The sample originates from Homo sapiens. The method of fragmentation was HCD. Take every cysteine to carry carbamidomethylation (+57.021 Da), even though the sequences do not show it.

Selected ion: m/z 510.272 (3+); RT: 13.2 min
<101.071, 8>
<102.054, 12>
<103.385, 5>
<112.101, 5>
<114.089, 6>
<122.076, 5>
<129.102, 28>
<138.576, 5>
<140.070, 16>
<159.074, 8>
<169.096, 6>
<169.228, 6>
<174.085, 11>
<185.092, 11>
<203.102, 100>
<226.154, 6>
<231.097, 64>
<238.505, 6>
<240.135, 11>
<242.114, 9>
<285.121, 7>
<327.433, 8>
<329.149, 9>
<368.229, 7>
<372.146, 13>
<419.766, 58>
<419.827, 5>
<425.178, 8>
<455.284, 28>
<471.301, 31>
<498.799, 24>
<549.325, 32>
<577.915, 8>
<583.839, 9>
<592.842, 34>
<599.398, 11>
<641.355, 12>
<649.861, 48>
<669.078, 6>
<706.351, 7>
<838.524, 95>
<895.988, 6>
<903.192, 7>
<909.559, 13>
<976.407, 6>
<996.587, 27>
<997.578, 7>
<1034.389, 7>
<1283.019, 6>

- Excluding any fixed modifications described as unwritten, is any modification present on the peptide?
  No reportable modification.

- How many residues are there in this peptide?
  Its length is 15 residues.

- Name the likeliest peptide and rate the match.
  - TENSTSAPAAKPKRA [99%]

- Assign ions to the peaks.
  102.05: imm. E, 169.10: internal-AP, 203.10: a2, 226.15: internal-KP, 231.10: b2, 240.14: internal-APA, 368.23: internal-PAAK, 419.77: y8^2, 455.28: y9^2, 471.30: y4, 498.80: y10^2, 549.33: y11^2, 583.84: y12-18^2, 592.84: y12^2, 599.40: y5, 641.36: y13-17^2, 649.86: y13^2, 838.52: y8, 909.56: y9, 996.59: y10